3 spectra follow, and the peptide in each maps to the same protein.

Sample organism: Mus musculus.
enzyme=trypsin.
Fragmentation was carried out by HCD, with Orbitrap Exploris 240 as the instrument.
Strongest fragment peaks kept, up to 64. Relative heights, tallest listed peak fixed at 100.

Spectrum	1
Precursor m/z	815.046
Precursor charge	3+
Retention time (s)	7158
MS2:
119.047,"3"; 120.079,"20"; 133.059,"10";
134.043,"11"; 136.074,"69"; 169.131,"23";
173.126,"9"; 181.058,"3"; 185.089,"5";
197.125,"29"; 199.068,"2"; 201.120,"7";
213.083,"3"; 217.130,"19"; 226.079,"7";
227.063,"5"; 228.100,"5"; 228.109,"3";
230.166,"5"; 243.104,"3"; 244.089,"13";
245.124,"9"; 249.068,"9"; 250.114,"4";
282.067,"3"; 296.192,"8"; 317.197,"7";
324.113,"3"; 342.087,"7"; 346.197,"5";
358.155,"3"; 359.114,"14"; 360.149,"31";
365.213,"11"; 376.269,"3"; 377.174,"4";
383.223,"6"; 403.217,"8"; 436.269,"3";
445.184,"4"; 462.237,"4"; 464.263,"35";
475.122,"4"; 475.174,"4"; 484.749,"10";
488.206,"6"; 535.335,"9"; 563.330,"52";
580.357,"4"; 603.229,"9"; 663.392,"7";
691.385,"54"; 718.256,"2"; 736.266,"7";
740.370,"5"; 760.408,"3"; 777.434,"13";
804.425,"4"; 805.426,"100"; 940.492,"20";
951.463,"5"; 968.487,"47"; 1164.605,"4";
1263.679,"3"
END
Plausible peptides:
1. (tmt)-SFVQNYPVVSIEDPFDQDD	secure, 99%
Ion assignments: 134.043 -> y1+; 249.068 -> y2+; 736.266 -> y6+; 317.197 -> b1+; 464.263 -> b2+; 563.330 -> b3+; 691.385 -> b4+; 805.426 -> b5+; 968.487 -> b6+; 1164.605 -> b8+; 1263.679 -> b9+; 359.114 -> y3-H2O+; 475.122 -> y4-NH3+; 718.256 -> y6-H2O+; 951.463 -> b6-NH3+; 436.269 -> a2+; 535.335 -> a3+; 663.392 -> a4+; 777.434 -> a5+; 940.492 -> a6+; 169.131 -> PV-CO internal; 173.126 -> SI-CO internal; 185.089 -> DP-CO internal; 197.125 -> PV internal; 201.120 -> SI internal; 213.083 -> DP internal; 217.130 -> PF-CO internal; 243.104 -> QN internal; 244.089 -> DQ internal; 245.124 -> PF internal; 296.192 -> PVV internal; 358.155 -> IED internal; 360.149 -> DPF internal; 383.223 -> PVVS internal; 445.184 -> SIED internal; 475.174 -> DPFD internal; 488.206 -> PFDQ internal; 603.229 -> PFDQD internal; 120.079 -> immonium F; 136.074 -> immonium Y; 230.166 -> tag ion

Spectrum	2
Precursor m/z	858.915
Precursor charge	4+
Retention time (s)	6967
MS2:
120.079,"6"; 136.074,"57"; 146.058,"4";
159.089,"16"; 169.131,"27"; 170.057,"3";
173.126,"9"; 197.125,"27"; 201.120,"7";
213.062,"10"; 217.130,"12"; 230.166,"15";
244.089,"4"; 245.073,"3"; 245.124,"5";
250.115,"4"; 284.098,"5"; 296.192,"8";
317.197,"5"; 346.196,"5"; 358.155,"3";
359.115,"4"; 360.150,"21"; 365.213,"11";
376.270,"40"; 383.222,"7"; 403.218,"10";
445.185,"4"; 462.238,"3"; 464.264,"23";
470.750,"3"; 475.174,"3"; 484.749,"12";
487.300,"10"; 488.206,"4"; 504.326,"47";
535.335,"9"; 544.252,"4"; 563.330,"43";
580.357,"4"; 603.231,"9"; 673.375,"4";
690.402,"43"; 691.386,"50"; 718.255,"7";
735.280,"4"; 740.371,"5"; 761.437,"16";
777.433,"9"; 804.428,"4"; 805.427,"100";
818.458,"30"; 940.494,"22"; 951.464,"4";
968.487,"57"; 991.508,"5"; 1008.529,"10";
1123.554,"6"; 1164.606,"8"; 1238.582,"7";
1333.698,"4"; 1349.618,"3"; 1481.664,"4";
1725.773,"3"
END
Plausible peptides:
1. (tmt)-SFVQNYPVVSIEDPFDQDDW(kyn)GAWQK(tmt)	probable, 90%
Ion assignments: 376.270 -> y1+; 504.326 -> y2+; 690.402 -> y3+; 761.437 -> y4+; 818.458 -> y5+; 1008.529 -> y6+; 1123.554 -> y7+; 1238.582 -> y8+; 1481.664 -> y10+; 1725.773 -> y12+; 317.197 -> b1+; 464.264 -> b2+; 563.330 -> b3+; 691.386 -> b4+; 805.427 -> b5+; 968.487 -> b6+; 1164.606 -> b8+; 487.300 -> y2-NH3+; 991.508 -> y6-NH3+; 1349.618 -> y9-NH3+; 673.375 -> b4-H2O+; 951.464 -> b6-NH3+; 535.335 -> a3+; 777.433 -> a5+; 940.494 -> a6+; 169.131 -> PV-CO internal; 173.126 -> SI-CO internal; 197.125 -> PV internal; 201.120 -> SI internal; 217.130 -> PF-CO internal; 244.089 -> DQ internal; 245.073 -> ED internal; 245.124 -> PF internal; 296.192 -> PVV internal; 358.155 -> IED internal; 359.115 -> DQD internal; 360.150 -> DPF internal; 383.222 -> PVVS internal; 445.185 -> SIED internal; 475.174 -> DPFD internal; 488.206 -> PFDQ internal; 603.231 -> PFDQD internal; 718.255 -> PFDQDD internal; 120.079 -> immonium F; 136.074 -> immonium Y; 159.089 -> immonium W; 230.166 -> tag ion

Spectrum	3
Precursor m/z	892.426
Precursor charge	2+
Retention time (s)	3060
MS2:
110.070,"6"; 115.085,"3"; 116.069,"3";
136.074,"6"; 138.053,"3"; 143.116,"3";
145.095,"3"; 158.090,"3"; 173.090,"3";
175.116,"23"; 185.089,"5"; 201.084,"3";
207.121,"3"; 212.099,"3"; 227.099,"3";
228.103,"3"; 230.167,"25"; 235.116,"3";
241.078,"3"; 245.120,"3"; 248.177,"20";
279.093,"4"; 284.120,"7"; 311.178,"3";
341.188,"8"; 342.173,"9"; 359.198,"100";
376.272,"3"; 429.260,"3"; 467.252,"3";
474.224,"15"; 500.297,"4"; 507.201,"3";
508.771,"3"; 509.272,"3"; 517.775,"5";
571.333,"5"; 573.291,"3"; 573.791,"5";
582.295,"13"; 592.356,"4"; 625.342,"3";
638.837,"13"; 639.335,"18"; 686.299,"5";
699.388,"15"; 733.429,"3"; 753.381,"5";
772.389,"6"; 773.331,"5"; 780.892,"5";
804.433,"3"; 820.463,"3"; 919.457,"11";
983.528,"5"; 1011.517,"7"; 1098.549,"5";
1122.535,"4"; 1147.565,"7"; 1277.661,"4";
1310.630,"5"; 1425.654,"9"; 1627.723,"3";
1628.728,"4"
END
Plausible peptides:
1. YDLDFK(tmt)SPDDPSR	secure, 99%
Ion assignments: 175.116 -> y1+; 359.198 -> y3+; 474.224 -> y4+; 686.299 -> y6+; 773.331 -> y7+; 1277.661 -> y9+; 753.381 -> y11++; 279.093 -> b2+; 507.201 -> b4+; 1011.517 -> b6+; 1098.549 -> b7+; 1310.630 -> b9+; 1425.654 -> b10+; 158.090 -> y1-NH3+; 245.120 -> y2-NH3+; 341.188 -> y3-H2O+; 342.173 -> y3-NH3+; 983.528 -> a6+; 185.089 -> SP internal; 592.356 -> FK(tmt)S internal; 733.429 -> LDFK(tmt) internal; 136.074 -> immonium Y; 230.167 -> tag ion

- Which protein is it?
  Alpha-enolase (Eno1, P17182).

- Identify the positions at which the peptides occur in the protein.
  YDLDFKSPDDPSR (257-269), SFVQNYPVVSIEDPFDQDD (282-300), SFVQNYPVVSIEDPFDQDDWGAWQK (282-306).

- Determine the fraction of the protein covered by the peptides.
  Of 434 residues, they cover 38 (9%).